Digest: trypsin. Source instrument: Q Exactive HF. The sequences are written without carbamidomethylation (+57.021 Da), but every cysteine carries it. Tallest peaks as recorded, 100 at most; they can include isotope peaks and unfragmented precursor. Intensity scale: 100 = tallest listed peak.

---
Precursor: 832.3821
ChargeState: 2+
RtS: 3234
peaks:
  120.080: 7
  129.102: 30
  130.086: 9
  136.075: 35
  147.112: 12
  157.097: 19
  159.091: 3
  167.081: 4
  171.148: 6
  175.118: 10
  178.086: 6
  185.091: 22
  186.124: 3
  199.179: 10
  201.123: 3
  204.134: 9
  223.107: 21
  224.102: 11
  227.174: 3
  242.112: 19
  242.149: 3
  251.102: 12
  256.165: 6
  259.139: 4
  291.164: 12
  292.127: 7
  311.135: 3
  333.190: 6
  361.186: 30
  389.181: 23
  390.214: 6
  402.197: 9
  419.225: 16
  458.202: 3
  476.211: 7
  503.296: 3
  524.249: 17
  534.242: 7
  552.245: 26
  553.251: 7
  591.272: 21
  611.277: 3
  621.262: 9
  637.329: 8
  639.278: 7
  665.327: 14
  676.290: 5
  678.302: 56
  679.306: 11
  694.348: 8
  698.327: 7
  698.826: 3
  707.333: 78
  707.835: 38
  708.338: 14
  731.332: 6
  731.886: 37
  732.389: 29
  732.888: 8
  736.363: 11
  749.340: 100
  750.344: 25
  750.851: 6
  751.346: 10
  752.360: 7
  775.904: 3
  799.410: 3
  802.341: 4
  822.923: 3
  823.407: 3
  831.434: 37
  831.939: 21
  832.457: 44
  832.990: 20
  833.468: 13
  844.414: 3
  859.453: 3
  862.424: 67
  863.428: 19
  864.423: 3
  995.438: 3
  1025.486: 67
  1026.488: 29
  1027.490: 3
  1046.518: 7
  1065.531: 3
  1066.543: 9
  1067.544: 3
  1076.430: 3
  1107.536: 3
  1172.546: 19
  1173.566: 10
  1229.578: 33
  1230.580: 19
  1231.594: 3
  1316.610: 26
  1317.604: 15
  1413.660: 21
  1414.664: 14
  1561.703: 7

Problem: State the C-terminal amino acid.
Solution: It is lysine (K).

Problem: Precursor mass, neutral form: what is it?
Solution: First m/z − 1.00728, then × 2: 1662.750 Da.

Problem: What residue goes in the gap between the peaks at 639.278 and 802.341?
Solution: A difference of 163.063 is observed; it matches tyrosine (Y), residue mass 163.063.

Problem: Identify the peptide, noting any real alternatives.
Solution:
1) YSPSGFYIASGDQSGK (confidence 0.99)

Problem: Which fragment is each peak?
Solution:
- 147.11: y1 +K
- 204.13: y2 +G
- 291.16: y3 +S
- 419.23: y4 +Q
- 591.27: y6 +GD
- 678.30: y7 +S
- 749.34: y8 +A
- 862.42: y9 +I
- 1025.49: y10 +Y
- 1172.55: y11 +F
- 1229.58: y12 +G
- 1316.61: y13 +S
- 1413.66: y14 +P
- 707.33: y14(2+)
- 251.10: b2 +YS
- 639.28: b6
- 802.34: b7 +Y
- 129.10: y1-H2O
- 130.09: y1-NH3
- 186.12: y2-H2O
- 402.20: y4-NH3
- 731.33: y8-H2O
- 844.41: y9-H2O
- 698.33: y14-H2O(2+)
- 621.26: b6-H2O
- 223.11: a2
- 611.28: a6
- 157.10: internal SP-CO
- 167.08: internal SP-H2O
- 185.09: internal SP
- 224.10: internal PSG-H2O
- 242.11: internal PSG
- 292.13: internal SGF
- 311.14: internal FY
- 389.18: internal PSGF
- 552.25: internal PSGFY
- 665.33: internal PSGFYI
- 120.08: imm F
- 136.08: imm Y
- 553.25: internal PSGFY+i
- 679.31: y7+i
- 698.83: y14-H2O(2+)+i
- 707.84: y14(2+)+i
- 708.34: y14(2+)+2i
- 750.34: y8+i
- 751.35: y8+2i
- 863.43: y9+i
- 1026.49: y10+i
- 1027.49: y10+2i
- 1230.58: y12+i
- 1231.59: y12+2i
- 1317.60: y13+i
- 1414.66: y14+i

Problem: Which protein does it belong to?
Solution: Actin-interacting protein 1 (A0A7M7PXV1), residues 66 to 81; it is shared, with other genes numbering 1.